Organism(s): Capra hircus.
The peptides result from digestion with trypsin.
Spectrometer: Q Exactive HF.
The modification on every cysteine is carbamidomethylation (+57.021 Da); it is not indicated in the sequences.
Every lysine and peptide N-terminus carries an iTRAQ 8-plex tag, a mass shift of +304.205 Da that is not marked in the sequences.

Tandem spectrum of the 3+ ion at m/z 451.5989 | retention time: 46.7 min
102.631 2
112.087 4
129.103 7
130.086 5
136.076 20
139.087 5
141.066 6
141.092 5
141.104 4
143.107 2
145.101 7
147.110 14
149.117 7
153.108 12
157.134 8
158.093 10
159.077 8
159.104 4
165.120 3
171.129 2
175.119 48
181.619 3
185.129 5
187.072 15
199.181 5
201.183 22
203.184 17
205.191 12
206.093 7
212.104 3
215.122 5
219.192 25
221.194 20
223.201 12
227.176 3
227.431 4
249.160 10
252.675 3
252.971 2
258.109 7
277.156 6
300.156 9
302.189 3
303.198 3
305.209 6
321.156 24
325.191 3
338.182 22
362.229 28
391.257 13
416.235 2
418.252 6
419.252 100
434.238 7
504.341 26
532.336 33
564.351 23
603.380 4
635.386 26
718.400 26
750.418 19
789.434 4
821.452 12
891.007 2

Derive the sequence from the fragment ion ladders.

The 3+ precursor ion, m/z 451.5989, has neutral mass 1351.775 Da.

Reading the y ions from the C-terminus, with water plus a proton (19.018) as the start:
y1 175.119: +156.101 = R
y2 338.182: +163.063 = Y
y4 564.351: +226.169 = possibly L/I + L/I
y5 635.386: +71.035 = A
y6 750.418: +115.032 = D
y7 821.452: +71.034 = A
Last y ion to whole peptide (MH+): 531.33 = a mass that would fit A + R, or L/I + N, or Q + V, after taking off the terminal +304.21

b series (read from the N-terminus; start 1.007, a proton):
b1 362.229: +361.222 = G with the terminal +304.21
b2 419.252: +57.023 = G
b3 532.336: +113.084 = L/I
b4 603.380: +71.044 = A
b5 718.400: +115.020 = D
b6 789.434: +71.034 = A

From these steps alone: GGLADA(226.169 Da)YR. Mass does not tell L from I, so L stands for either.

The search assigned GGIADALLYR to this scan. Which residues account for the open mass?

226.169: LL, 226.168 by calculation
Whole peptide: calculated 1351.777 Da, measured 1351.775.

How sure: 0.99
Annotation: 112.087 -> immonium R-NH3, 136.076 -> immonium Y, 157.134 -> internal IA-CO, 158.093 -> y1-NH3+, 159.077 -> internal AD-CO, 175.119 -> y1+, 185.129 -> internal IA, 187.072 -> internal AD, 199.181 -> internal LL-CO, 227.176 -> internal LL, 249.160 -> internal LY-CO, 258.109 -> internal ADA, 277.156 -> internal LY, 300.156 -> internal IAD, 321.156 -> y2-NH3+, 338.182 -> y2+, 362.229 -> b1+, 391.257 -> a2+, 419.252 -> b2+, 434.238 -> y3-NH3+, 504.341 -> a3+, 532.336 -> b3+, 564.351 -> y4+, 603.380 -> b4+, 635.386 -> y5+, 718.400 -> b5+, 750.418 -> y6+, 789.434 -> b6+, 821.452 -> y7+